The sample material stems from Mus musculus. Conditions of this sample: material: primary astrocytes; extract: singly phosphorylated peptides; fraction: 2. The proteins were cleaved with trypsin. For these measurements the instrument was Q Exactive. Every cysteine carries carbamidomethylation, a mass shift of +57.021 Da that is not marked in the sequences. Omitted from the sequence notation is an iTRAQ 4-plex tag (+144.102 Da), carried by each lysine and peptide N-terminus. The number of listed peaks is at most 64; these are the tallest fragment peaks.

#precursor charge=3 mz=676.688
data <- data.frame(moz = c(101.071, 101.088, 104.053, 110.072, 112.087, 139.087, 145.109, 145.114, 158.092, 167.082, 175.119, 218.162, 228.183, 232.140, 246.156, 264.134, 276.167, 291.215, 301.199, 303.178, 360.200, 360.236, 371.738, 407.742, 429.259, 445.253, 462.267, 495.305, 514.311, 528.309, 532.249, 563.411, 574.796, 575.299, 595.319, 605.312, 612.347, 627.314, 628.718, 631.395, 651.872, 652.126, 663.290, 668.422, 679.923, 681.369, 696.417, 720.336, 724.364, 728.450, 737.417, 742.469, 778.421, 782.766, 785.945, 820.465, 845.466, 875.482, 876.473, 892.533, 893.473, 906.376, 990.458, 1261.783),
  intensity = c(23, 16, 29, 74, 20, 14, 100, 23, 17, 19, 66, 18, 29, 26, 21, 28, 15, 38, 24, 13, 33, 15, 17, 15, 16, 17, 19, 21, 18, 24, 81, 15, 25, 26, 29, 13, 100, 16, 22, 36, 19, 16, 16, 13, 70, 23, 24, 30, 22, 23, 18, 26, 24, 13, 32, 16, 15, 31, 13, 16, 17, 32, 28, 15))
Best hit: TNPPTQKPPS[Phospho]PPVSGR
Match probability: 0.98
Modifications: phosphorylation on S10
Explained intensity: 36%
Bond coverage: 6 of 15
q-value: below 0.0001
Neutral mass: 2027.042 Da
Explained peaks: 101.071 (imm(Q)) | 112.087 (imm(R-17)) | 145.109 (cleaved tag) | 158.092 (y1-17) | 175.119 (y1) | 218.162 (a1) | 232.140 (y2) | 246.156 (b1) | 360.200 (b2) | 429.259 (a3) | 528.309 (b7(2+)) | 595.319 (y6-17) | 612.347 (y6) | 681.369 (y7-98) | 696.417 (int. PPTQK) | 737.417 (y13-98(2+)) | 778.421 (y8-98) | 785.945 (y14-98(2+))